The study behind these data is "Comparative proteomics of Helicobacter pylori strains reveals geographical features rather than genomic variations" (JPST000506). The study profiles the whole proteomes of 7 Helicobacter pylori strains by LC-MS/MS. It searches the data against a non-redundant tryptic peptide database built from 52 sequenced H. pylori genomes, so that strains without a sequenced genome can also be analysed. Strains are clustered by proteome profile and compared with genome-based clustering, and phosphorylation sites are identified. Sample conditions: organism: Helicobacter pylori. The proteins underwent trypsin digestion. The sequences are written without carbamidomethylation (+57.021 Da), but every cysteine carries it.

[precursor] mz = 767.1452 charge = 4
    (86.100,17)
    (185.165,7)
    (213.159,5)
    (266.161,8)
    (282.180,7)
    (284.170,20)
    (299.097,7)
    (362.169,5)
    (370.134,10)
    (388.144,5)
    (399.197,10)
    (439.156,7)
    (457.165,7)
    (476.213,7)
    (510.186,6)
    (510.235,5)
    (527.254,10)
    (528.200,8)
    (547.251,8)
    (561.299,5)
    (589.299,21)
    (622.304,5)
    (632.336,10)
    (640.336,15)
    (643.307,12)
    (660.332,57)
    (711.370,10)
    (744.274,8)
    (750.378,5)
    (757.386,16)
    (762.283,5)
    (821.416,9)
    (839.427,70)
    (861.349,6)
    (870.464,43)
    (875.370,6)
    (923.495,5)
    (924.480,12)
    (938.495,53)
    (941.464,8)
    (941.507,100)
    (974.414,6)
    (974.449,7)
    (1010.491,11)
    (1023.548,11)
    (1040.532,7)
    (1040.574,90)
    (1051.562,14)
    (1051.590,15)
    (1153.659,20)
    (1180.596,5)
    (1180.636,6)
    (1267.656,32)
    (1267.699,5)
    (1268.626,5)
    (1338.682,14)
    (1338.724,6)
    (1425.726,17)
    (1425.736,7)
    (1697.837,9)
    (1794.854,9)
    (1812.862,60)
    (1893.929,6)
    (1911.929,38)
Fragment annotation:
y2: 284.170
y3: 399.197
y4: 527.254
y5: 640.336
y6: 711.370
y8: 839.427
y9: 938.495
y10: 1051.590
y11: 1180.636
y12: 1267.656
y13: 1338.682
y14: 1425.736
y18: 1697.837
y2-H2O: 266.161
y4-NH3: 510.235
y7-H2O: 750.378
y8-H2O: 821.416
y19-NH3: 1794.854
y20-NH3: 1893.929
b6-H2O: 643.307
b9-H2O: 924.480
b10-H2O: 1023.548
internal PIA: 282.180
internal PYT: 362.169
Best candidate: APYTDLPIAVLVNGGSASASEIVAGALQDHK with an M+1 precursor
Probability correct: 0.50
Not ruled out: APYTDLPIAVLVN[+0.9840]GGSASASEIVAGALQDHK (0.35)
The extra dalton could be deamidation or an isotope peak.
Protein match: Peptidase S41 (AA973_06135, A0A1A9HCS9)
Position in protein: 280-310
Measured neutral mass: 3064.552 Da (M+1 peak)